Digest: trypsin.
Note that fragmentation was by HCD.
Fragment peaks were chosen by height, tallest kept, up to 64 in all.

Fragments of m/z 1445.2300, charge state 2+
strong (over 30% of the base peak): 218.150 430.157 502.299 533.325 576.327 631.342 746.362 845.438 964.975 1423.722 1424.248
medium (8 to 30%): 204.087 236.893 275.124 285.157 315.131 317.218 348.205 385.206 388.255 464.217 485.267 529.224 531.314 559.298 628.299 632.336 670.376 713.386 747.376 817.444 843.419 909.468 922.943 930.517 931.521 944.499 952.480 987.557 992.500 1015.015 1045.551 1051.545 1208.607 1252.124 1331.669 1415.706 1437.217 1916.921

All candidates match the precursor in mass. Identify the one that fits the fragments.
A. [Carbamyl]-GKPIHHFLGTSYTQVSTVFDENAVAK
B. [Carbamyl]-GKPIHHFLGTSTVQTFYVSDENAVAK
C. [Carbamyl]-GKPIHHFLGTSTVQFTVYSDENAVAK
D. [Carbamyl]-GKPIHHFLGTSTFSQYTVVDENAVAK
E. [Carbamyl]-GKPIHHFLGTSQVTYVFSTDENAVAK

Answer: D, [Carbamyl]-GKPIHHFLGTSTFSQYTVVDENAVAK.

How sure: confident, 98%
Identified fragments: {"y_2": 218.150, "int(HH)": 275.124, "int(NAV)": 285.157, "int(ENA)": 315.131, "y_3": 317.218, "int(PIH)": 348.205, "y_4": 388.255, "int(DENA)": 430.157, "int(TFSQ)": 464.217, "y_5-NH3": 485.267, "y_5": 502.299, "b_5-NH3": 559.298, "b_5": 576.327, "y_6": 631.342, "b_6": 713.386, "y_7": 746.362, "b_7-NH3": 843.419, "y_8": 845.438, "b_16^2+": 922.943, "y_9": 944.499, "b_17-NH3^2+": 964.975, "y_10": 1045.551, "y_11": 1208.607, "y_13": 1423.722, "y_18": 1916.921}